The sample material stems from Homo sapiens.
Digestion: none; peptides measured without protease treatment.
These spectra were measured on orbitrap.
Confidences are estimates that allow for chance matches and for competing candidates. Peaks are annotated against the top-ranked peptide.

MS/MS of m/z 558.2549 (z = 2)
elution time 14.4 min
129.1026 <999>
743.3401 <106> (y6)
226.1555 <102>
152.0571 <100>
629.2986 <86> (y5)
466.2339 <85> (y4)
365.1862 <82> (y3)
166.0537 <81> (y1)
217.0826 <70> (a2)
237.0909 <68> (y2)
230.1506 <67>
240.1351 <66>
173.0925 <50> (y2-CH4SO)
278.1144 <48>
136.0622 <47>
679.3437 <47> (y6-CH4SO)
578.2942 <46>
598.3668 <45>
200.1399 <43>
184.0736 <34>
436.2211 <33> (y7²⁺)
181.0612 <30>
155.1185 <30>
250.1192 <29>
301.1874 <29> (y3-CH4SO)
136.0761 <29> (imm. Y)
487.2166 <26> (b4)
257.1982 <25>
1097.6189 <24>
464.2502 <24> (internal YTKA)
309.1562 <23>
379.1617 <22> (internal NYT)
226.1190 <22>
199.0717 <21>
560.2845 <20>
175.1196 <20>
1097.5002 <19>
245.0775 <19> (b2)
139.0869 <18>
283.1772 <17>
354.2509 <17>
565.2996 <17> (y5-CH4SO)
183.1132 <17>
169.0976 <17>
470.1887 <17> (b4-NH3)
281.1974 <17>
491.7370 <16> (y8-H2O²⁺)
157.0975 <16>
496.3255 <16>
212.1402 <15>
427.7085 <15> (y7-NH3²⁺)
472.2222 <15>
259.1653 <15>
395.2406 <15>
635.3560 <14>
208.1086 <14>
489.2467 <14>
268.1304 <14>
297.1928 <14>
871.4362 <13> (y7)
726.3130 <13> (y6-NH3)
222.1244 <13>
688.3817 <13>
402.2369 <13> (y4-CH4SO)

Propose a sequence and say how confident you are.
DEKNYTKAM(ox)
P(correct): 0.99

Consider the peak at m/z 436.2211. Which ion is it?
That's y7²⁺ at m/z 436.2211, in other words the last 7 residues (KNYTKAM), charge 2+.

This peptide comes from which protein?
Acireductone dioxygenase (ADI1, Q9BV57), residues 138 to 146.

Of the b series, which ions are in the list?
b2 and b4.